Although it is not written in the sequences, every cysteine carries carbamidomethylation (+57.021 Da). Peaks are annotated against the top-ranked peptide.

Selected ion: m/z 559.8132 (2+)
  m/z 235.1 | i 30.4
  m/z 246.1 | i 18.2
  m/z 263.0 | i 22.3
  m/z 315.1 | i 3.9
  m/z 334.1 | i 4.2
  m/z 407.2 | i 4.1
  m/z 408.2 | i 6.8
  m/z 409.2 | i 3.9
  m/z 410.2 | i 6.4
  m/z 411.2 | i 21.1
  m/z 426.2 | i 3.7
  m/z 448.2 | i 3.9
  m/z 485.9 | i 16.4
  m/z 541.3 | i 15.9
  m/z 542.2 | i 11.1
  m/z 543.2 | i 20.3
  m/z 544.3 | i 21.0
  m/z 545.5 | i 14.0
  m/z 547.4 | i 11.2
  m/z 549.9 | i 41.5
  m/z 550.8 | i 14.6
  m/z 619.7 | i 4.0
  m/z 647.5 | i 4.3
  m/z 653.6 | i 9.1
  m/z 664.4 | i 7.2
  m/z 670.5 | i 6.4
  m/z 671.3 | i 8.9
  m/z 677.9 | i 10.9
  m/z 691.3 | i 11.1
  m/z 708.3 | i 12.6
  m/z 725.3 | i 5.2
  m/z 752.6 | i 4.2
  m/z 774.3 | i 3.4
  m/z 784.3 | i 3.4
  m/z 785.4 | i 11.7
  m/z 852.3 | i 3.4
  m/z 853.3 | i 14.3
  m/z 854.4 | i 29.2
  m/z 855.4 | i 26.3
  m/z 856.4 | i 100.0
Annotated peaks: 235.1 a2; 246.1 b2-17; 263.0 b2; 334.1 b3; 411.2 y3; 448.2 b4; 541.3 y4-17; 543.2 b5-18; 544.3 b5-17; 671.3 y5; 691.3 b6-17; 708.3 b6; 785.4 y6; 856.4 y7
Candidate: YVANLFPYK[Label:2H(4)]
Confidence: 95%
Mods: a SILAC label on K9; Precursor mass error: +0.8 ppm; Explained intensity: 53%; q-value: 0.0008

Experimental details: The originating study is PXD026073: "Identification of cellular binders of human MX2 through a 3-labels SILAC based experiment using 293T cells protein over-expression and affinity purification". Sampled organism(s): Homo sapiens. The sample: strain: 293T; material: cell lysate; extract: streptavidin affinity purification. The enzyme used for digestion was trypsin. Instrument for these spectra: LTQ Orbitrap Velos. Expect fragment mass errors of up to 0.5 m/z.